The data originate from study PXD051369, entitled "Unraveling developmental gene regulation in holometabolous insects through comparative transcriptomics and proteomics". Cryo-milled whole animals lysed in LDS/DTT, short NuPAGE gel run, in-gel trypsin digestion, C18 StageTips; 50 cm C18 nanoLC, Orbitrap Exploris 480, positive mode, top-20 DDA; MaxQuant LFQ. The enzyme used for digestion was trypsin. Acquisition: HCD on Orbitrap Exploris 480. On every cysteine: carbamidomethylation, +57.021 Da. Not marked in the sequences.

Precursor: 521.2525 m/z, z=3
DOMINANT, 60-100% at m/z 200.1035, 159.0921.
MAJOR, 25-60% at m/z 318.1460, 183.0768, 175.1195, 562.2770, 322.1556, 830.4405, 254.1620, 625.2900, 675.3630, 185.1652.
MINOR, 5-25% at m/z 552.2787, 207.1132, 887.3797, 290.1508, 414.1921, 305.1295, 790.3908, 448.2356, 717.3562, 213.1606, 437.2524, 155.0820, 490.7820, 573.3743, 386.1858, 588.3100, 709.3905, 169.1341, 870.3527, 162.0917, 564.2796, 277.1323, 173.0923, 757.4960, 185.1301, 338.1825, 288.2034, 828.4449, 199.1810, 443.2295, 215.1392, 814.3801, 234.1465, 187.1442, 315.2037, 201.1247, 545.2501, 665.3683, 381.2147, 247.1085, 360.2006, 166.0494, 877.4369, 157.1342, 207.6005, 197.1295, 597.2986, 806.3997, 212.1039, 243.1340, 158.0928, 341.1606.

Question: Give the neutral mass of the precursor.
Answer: By the relation M = (m/z − 1.00728) × 3, M is 1560.736 Da.

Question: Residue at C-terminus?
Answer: Arginine, symbol R.

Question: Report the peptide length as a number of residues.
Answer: Length: 12 residues.

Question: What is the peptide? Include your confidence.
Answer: RPCPNFDLNCIR (99%)

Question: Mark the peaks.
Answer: 158.0928 is y1-NH3, 175.1195 is y1, 207.6005 is b3²⁺, 254.1620 is b2, 288.2034 is y2, 338.1825 is y5²⁺, 414.1921 is b3, 448.2356 is y3, 545.2501 is y4-NH3, 562.2770 is y4, 597.2986 is a5, 625.2900 is b5, 675.3630 is y5, 790.3908 is y6, 870.3527 is b7-NH3, 887.3797 is b7

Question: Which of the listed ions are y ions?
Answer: y1, y2, y3, y4, y5 and y6.

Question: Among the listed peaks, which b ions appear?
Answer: b2, b3, b5 and b7.

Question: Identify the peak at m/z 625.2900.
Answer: At m/z 625.2900: b5, corresponding to the first 5 residues (RPCPN), charge 1+.